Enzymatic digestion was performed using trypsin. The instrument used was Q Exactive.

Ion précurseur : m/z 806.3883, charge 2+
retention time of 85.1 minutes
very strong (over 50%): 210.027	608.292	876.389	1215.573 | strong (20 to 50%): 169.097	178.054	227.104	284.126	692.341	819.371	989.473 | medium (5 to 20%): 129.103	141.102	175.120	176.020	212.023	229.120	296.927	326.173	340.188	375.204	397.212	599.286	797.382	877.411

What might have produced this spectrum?
IDPAPEIGPMTDEAR, probability 99%

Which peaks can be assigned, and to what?
y11 1215.573, y11 2+ 608.292, y8 876.389, y9 989.473, int(PA) 169.097, y7 819.371, y13 2+ 692.341, int(PE) 227.104, int(DPA) 284.126, prec-H2O 2+ 797.382, int(PEI) 340.188, b4 397.212, b3 326.173, y3 375.204, b2 229.120, y11-H2O 2+ 599.286, int(PA-CO) 141.102, y1 175.120

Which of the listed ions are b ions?
b2, b3 and b4.

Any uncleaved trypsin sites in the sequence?
No site was missed.

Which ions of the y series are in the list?
y1, y3, y7, y8, y9, y11 and y13.